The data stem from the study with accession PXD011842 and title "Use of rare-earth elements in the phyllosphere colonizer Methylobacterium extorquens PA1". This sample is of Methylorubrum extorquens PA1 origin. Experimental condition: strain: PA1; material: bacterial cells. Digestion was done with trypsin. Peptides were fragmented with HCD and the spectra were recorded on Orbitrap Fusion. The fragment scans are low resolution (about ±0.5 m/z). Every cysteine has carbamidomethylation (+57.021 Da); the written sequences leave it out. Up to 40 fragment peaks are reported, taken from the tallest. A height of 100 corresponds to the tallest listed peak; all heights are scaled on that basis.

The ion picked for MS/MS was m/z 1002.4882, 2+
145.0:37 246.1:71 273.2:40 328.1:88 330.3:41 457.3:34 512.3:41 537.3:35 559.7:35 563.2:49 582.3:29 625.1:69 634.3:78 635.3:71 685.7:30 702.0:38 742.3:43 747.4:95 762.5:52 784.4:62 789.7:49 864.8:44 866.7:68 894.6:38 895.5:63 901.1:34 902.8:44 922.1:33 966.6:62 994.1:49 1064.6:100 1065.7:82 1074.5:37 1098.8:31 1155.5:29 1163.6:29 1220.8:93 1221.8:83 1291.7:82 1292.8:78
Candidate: SGQPDDIAGVVAFLASDDAR - 99%
PTMs: none | Formula: C85H134N24O32 | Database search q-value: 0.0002 | Neutral mass: 2002.962 Da
Peak labels: 1064.6 -> y10, 747.4 -> y7, 1220.8 -> y12, 1221.8 -> y12 isotope, 1291.7 -> y13, 1065.7 -> y10 isotope, 1292.8 -> y13 isotope, 634.3 -> y6, 246.1 -> y2, 866.7 -> y17 2+, 784.4 -> b8, 563.2 -> y5, 273.2 -> b3, 894.6 -> y8, 145.0 -> b2, 1163.6 -> y11, 582.3 -> b6-H2O